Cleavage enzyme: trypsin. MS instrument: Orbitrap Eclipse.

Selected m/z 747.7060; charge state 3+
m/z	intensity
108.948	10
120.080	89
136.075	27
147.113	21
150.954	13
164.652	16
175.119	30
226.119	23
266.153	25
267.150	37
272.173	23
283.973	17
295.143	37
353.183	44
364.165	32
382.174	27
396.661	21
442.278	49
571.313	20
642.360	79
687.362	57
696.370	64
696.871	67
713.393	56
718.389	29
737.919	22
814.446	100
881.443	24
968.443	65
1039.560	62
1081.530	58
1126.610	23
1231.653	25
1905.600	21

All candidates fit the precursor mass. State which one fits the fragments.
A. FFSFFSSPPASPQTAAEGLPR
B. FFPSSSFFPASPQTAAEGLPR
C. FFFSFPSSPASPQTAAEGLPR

Answer: A

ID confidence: 0.99
Peak identities: {"120.080": "imm F", "175.119": "y1", "226.119": "int PQ", "267.150": "a2", "272.173": "y2", "295.143": "b2", "353.183": "int SPPA", "364.165": "b3-H2O", "382.174": "b3", "442.278": "y4", "571.313": "y5", "642.360": "y6", "687.362": "y14-H2O²⁺", "696.370": "y14²⁺", "696.871": "y14²⁺ iso1", "713.393": "y7", "814.446": "y8", "1039.560": "y10"}